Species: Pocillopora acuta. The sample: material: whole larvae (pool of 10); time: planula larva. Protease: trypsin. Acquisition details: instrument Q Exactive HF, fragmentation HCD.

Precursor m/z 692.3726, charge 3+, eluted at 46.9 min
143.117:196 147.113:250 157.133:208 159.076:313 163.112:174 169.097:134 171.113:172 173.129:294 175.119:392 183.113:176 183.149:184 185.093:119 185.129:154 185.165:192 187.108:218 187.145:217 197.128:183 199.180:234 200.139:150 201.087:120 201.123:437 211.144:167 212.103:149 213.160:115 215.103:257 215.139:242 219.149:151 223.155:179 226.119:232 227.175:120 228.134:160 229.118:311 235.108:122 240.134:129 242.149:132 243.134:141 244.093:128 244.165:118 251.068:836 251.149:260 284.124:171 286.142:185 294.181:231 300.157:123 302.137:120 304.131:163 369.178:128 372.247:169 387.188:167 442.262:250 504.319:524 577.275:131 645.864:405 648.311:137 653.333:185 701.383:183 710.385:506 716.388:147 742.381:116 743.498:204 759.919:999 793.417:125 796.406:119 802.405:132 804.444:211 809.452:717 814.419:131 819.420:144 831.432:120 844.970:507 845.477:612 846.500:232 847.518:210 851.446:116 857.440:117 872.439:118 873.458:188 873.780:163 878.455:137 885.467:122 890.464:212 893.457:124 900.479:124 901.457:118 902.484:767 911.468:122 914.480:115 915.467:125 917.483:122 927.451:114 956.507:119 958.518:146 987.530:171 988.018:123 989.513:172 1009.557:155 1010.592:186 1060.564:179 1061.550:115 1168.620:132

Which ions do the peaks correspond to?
{"159.08": "b2", "175.12": "y1", "244.17": "a3", "286.14": "int(GLD)", "300.16": "int(LDA)", "369.18": "b4-H2O", "372.25": "y6++", "387.19": "b4", "645.86": "y11++", "701.38": "y12-H2O++", "710.39": "y12++", "743.50": "y6", "759.92": "y13++", "809.45": "y14++", "844.97": "y15++", "845.48": "y15++ M+1", "902.48": "y16++", "956.51": "y8-NH3", "987.53": "y18++"}

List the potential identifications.
1. TGLDAVVEFGIDDSLLVRR [firm, 99%]

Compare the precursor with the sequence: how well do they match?
By calculation the m/z is 692.3759, which means an error of -4.8 ppm.

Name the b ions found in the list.
b2 and b4.